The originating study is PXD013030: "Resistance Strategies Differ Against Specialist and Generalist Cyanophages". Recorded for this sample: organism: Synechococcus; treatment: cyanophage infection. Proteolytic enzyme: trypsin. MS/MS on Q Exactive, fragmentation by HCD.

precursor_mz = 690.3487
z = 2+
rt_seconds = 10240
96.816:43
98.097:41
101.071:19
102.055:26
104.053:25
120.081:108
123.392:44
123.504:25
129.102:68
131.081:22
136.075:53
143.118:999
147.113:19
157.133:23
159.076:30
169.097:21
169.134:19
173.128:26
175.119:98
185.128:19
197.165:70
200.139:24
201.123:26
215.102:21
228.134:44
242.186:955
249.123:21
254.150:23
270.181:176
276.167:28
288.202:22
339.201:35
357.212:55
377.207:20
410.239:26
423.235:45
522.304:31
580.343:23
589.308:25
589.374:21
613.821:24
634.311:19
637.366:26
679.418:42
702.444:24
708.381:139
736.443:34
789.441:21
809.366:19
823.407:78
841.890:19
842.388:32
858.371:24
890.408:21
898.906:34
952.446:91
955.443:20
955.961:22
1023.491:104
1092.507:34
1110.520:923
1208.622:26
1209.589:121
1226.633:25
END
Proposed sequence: (+57.02)-LVSAEDWVFTR (prob. 0.80)
Precursor neutral mass: 1378.683 Da
Assignments: 102.055 = imm E; 120.081 = imm F; 131.081 = internal SA-CO; 143.118 = a1; 159.076 = internal SA; 175.119 = y1; 242.186 = a2; 249.123 = internal FT; 270.181 = b2; 276.167 = y2; 339.201 = b3-H2O; 357.212 = b3; 410.239 = b4-H2O; 423.235 = y3; 522.304 = y4; 708.381 = y5; 823.407 = y6; 952.446 = y7; 1023.491 = y8; 1092.507 = y9-H2O; 1110.520 = y9; 1209.589 = y10